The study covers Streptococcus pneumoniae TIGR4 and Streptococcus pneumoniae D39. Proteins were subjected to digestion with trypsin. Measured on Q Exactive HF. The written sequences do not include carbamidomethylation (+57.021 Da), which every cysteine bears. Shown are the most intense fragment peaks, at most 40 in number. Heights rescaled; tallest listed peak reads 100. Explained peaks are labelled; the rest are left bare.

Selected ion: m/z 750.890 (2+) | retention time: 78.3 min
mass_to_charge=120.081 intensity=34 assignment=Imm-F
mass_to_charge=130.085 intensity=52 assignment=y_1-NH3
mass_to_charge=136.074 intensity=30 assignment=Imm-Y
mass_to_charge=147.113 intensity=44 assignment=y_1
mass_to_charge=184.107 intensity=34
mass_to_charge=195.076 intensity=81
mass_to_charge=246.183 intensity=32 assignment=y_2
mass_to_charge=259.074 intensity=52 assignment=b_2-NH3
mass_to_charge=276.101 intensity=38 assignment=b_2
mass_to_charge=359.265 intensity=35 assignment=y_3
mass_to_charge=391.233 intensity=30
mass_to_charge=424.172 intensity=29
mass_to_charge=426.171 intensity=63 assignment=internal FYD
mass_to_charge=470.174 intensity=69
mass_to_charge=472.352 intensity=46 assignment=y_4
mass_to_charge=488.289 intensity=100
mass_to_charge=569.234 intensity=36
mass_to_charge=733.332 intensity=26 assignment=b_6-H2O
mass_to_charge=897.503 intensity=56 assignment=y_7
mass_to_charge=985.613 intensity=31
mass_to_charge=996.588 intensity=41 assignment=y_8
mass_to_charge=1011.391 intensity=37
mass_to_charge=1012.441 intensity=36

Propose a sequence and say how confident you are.
QM(+15.99)QTVFYDILVK
Posterior probability: 99%

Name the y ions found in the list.
y1, y2, y3, y4, y7 and y8.

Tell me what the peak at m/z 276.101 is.
m/z: 276.101 | Ion: b_2 | Description: the first 2 residues (QM), charge 1+

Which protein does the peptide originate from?
Isoleucine--tRNA ligase (ileS, Q04JB0, Streptococcus pneumoniae), residues 740 to 751.